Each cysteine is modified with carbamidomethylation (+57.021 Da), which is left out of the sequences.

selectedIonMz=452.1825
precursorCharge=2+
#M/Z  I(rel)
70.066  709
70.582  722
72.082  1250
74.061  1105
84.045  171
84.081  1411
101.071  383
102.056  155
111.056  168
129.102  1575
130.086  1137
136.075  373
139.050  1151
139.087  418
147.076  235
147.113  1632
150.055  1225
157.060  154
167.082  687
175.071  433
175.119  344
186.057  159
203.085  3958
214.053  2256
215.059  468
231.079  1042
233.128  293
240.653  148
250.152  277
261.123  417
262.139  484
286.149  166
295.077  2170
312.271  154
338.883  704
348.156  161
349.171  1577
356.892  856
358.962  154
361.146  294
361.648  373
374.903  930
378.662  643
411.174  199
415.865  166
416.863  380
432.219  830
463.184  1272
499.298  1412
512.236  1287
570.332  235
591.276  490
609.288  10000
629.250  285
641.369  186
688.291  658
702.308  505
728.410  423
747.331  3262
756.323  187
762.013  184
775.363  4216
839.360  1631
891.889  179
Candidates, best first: {"M[+15.9949]M[+15.9949]PYSDK": "99%"}
PTMs: oxidation on M1 and oxidation on M2
Chemical formula: C37H58N8O14S2
Error: -1.0 ppm
Share of listed intensity explained: 43%
Cleavages seen: 6 of 6
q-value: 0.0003
Observed mass: 902.350 Da
Order taken from the database: none
Fragment matches:
70.066: imm. P
84.081: imm. K-17
129.102: y1-18
130.086: y1-17
136.075: imm. Y
147.113: y1
231.079: b2-64
262.139: y2
295.077: b2
348.156: internal-PYS
349.171: y3
378.662: y6(2+)
463.184: internal-PYSD
512.236: y4
591.276: y5-18
609.288: y5
756.323: y6

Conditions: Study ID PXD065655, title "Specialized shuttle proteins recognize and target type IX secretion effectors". The sample analysed here came from Flavobacterium johnsoniae. Experimental condition: strain: CJ1827 (streptomycin-resistant derivative of ATCC 17061); material: cell lysate; medium: Casitone Yeast Extract (CYE); extract: anti-GFP co-immunoprecipitation after DSSO cross-linking. The protein sample was treated with trypsin for digestion. Instrument = Q Exactive Plus. Fragment m/z values are singly charged equivalents where a charge could be assigned, and as recorded otherwise.